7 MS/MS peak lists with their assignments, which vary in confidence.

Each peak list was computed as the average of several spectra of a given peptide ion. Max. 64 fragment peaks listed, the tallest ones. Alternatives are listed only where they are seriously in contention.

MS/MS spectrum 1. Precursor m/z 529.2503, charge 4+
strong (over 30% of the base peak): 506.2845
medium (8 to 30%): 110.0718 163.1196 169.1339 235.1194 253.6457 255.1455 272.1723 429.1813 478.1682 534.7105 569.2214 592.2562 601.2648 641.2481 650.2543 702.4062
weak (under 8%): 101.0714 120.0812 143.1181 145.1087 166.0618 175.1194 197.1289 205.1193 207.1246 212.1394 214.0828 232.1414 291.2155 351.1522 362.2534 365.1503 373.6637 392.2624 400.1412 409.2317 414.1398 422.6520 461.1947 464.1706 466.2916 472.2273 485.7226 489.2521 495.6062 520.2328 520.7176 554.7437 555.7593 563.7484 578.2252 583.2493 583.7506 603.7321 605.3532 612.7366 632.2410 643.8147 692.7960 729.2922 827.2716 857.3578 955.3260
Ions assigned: 506.28 y_4; 702.41 y_6; 478.17 b_6++; 641.25 b_10-H2O++; 169.13 PV-CO internal; 272.17 y_2; 235.12 PH internal; 253.65 y_4++; 429.18 b_6-H3PO4++; 534.71 b_7++; 255.15 y_2-NH3; 110.07 Imm-H; 650.25 b_10++; 569.22 b_8-H2O++; 601.26 b_10-H3PO4++; 175.12 y_1; 485.72 b_7-H3PO4++; 197.13 PV internal; 409.23 y_3; 827.27 b_5; 729.29 b_5-H3PO4; 145.11 cleaved tag; 461.19 b_3-H3PO4; 605.35 y_5; 578.23 b_8++; 101.07 Imm-Q; 207.12 PH-CO internal; 612.74 b_9-H2O++; 414.14 b_5++; 205.12 y_3++; 365.15 b_5-H3PO4++; 232.14 b_1; 857.36 b_6-H3PO4; 955.33 b_6
Peptide call: [+144.1021]-SC[+57.0215]S[+79.9663]MHQLSSGIPVPHPR
Estimated confidence: very likely, 85%
Close rivals: [+144.1021]-S[+79.9663]C[+57.0215]SMHQLSSGIPVPHPR - long shot, 10%

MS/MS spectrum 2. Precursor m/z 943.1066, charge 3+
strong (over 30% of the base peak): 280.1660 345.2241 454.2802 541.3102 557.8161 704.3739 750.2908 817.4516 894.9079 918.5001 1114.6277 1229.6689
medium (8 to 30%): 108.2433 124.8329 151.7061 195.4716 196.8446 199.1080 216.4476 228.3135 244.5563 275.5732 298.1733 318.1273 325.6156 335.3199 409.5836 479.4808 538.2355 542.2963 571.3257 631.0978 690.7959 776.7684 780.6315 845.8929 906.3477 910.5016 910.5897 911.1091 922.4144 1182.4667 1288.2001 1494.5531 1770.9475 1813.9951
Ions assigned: 704.37 y_4; 1114.63 y_8; 918.50 y_6; 817.45 y_5; 541.31 y_3; 1229.67 y_9; 557.82 y_8++; 345.22 b_2; 454.28 y_2; 280.17 PVT-H2O internal; 298.17 PVT internal; 571.33 b_4; 1182.47 b_9; 318.13 TDT internal
Peptide call: [+144.1021]-SLPEES[+79.9663]GEETDTVDPVTLYSYK[+144.1021]
Estimated confidence: very likely, 90%
Close rivals: nothing close

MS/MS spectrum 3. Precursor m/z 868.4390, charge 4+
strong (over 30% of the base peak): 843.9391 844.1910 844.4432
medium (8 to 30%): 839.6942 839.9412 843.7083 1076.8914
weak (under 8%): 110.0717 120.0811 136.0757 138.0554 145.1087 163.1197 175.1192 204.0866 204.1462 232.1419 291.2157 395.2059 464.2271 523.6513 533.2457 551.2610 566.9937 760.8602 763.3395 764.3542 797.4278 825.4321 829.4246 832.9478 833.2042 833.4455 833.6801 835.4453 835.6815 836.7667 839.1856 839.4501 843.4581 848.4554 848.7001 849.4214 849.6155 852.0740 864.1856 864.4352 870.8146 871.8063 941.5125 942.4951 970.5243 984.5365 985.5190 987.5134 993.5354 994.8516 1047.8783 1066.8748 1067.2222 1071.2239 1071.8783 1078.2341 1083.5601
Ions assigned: 844.44 precursor-H3PO4++++ 2nd isotope; 844.19 precursor-H3PO4++++ isotope; 843.94 precursor-H3PO4++++; 464.23 b_3-H3PO4; 941.51 y_23+++; 970.52 y_24+++; 232.14 b_1; 145.11 cleaved tag; 175.12 y_1; 870.81 y_21+++; 551.26 b_4-H3PO4; 984.54 y_9; 763.34 b_6-H3PO4; 136.08 Imm-Y; 395.21 b_2; 204.15 a_1; 864.44 precursor-NH3++++ isotope; 523.65 y_12+++; 764.35 b_6-H3PO4 isotope; 864.19 precursor-NH3++++
Peptide call: [+144.1021]-SYS[+79.9663]SPDITQALQEEEK[+144.1021]RRPAVTPMVNR
Estimated confidence: toss-up, 55%
Close rivals: [+144.1021]-SYSS[+79.9663]PDITQALQEEEK[+144.1021]RRPAVTPMVNR - long shot, 30%

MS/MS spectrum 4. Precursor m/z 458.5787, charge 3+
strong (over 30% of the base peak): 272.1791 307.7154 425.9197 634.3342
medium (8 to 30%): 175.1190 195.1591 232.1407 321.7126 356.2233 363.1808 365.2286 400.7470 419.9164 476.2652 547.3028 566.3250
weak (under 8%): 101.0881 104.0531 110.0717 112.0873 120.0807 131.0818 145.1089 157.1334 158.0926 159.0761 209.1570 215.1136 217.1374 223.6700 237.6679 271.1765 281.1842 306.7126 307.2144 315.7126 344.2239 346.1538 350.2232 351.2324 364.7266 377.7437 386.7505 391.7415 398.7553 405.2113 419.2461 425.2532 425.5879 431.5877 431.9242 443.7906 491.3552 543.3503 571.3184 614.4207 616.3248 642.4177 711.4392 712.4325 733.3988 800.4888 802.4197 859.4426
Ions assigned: 425.92 precursor-H3PO4+++; 272.18 b_3-H3PO4++; 634.33 y_6; 476.27 y_4; 363.18 y_3; 547.30 y_5; 321.71 b_4-H3PO4++; 365.23 b_5-H3PO4++; 400.75 b_6-H3PO4++; 175.12 y_1; 232.14 y_2; 209.16 b_1++; 158.09 y_1-NH3; 215.11 y_2-NH3; 800.49 b_6-H3PO4; 237.67 b_2++; 346.15 y_3-NH3; 733.40 y_7; 145.11 cleaved tag; 104.05 Imm-M; 543.35 b_3-H3PO4; 616.32 y_6-H2O; 802.42 y_8-H3PO4; 859.44 y_9-H3PO4; 642.42 b_4-H3PO4; 112.09 Imm-R-NH3; 131.08 SA-CO internal; 405.21 b_5-H2O++; 159.08 SA internal
Peptide call: [+144.1021]-K[+144.1021]GS[+79.9663]VSALMGR
Estimated confidence: near certain, 99%
Close rivals: nothing close

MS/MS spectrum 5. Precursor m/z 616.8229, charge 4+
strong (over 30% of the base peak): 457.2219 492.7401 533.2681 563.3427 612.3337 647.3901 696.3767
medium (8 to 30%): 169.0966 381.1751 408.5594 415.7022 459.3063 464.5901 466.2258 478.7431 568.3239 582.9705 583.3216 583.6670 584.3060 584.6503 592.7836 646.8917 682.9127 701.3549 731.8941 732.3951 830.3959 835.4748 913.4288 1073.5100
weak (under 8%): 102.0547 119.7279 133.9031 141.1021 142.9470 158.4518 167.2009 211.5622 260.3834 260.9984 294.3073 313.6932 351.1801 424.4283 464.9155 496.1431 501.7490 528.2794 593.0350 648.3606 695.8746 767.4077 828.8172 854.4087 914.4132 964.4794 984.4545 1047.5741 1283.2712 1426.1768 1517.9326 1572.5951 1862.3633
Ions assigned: 647.39 y_10-H3PO4++; 696.38 y_10++; 563.34 y_8-H3PO4++; 612.33 y_8++; 533.27 b_4; 701.35 b_6; 830.40 b_7; 464.59 y_10+++; 169.10 AP internal; 682.91 y_11-H3PO4++; 459.31 y_3; 408.56 y_8+++; 913.43 b_8-H2O; 732.40 y_11++ isotope; 1073.51 b_10; 731.89 y_11++; 102.05 Imm-E; 141.10 AP-CO internal; 984.45 b_9-H2O; 767.41 y_12++
Peptide call: [+144.1021]-SETAPAETAAPAPVEK[+144.1021]S[+79.9663]PAK[+144.1021]
Estimated confidence: very likely, 90%
Close rivals: nothing close

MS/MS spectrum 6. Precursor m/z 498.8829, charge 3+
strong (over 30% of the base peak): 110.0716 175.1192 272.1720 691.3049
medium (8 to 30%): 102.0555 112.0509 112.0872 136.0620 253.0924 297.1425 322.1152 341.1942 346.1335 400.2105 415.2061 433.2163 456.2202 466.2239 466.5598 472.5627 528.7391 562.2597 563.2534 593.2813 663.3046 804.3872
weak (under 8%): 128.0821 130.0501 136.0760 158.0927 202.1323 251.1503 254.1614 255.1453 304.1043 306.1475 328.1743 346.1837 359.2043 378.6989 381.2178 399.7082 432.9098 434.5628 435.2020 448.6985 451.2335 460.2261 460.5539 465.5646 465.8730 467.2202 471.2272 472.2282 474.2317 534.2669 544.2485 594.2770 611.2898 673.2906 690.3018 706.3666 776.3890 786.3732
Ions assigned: 272.17 y_2; 110.07 Imm-H; 691.30 b_6; 175.12 y_1; 563.25 b_10-H3PO4++; 562.26 b_5; 456.22 y_4-H3PO4; 593.28 y_5-H3PO4; 804.39 b_7; 102.06 Imm-E; 466.56 precursor-H3PO4+++ isotope; 466.22 precursor-H3PO4+++; 297.14 y_5-H3PO4++; 415.21 b_4-H2O; 433.22 b_4; 528.74 b_9++; 341.19 y_3-H3PO4; 663.30 a_6; 253.09 HD internal; 346.13 y_5++; 112.09 Imm-R-NH3; 544.25 b_5-H2O; 346.18 b_3; 594.28 y_5-H3PO4 isotope; 534.27 a_5; 254.16 y_2-H2O; 471.23 b_8++; 706.37 y_6-H3PO4; 328.17 b_3-H2O; 255.15 y_2-NH3; 251.15 LH internal; 673.29 b_6-H2O; 776.39 a_7; 786.37 b_7-H2O; 158.09 y_1-NH3; 202.13 b_1
Peptide call: [+144.1021]-GGSSEELHDS[+79.9663]PR
Estimated confidence: near certain, 99%
Close rivals: nothing close

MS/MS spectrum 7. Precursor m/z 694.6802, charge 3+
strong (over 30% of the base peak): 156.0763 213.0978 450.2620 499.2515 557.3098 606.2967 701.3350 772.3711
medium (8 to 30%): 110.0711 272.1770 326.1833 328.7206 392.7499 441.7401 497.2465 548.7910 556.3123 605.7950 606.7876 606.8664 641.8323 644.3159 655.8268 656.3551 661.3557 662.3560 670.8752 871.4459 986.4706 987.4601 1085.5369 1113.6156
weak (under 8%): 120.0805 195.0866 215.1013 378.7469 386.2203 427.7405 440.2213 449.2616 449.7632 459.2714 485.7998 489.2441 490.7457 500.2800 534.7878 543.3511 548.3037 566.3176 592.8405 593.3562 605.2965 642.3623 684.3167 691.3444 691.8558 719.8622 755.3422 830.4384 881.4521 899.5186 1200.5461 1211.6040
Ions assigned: 557.31 b_8-H3PO4++; 450.26 b_6-H3PO4++; 606.30 b_8++; 499.25 b_6++; 156.08 y_1; 772.37 y_8; 701.34 y_7; 213.10 y_2; 392.75 b_5-H3PO4++; 986.47 y_10; 497.25 y_5; 548.79 b_7++; 655.83 b_9++; 110.07 Imm-H; 272.18 b_3-H3PO4++; 441.74 b_5++; 670.88 b_11-H3PO4++; 328.72 b_4-H3PO4++; 326.18 y_3; 644.32 y_6; 1113.62 b_8-H3PO4; 871.45 y_9; 987.46 y_10 isotope; 1085.54 y_11; 642.36 b_10-H3PO4++; 120.08 Imm-F; 215.10 DV internal; 691.34 b_10++; 719.86 b_11++; 440.22 y_4; 899.52 b_6-H3PO4; 1200.55 y_12; 543.35 b_3-H3PO4; 691.86 b_10++ isotope; 1211.60 b_8; 755.34 y_8-NH3; 490.75 b_6-NH3++; 195.09 y_2-H2O; 684.32 y_7-NH3
Peptide call: [+144.1021]-K[+144.1021]GS[+79.9663]LQDVDVAGFGNLGH
Estimated confidence: near certain, 99%
Close rivals: nothing close

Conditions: The sample was taken from Mus musculus. Fragmentation by HCD.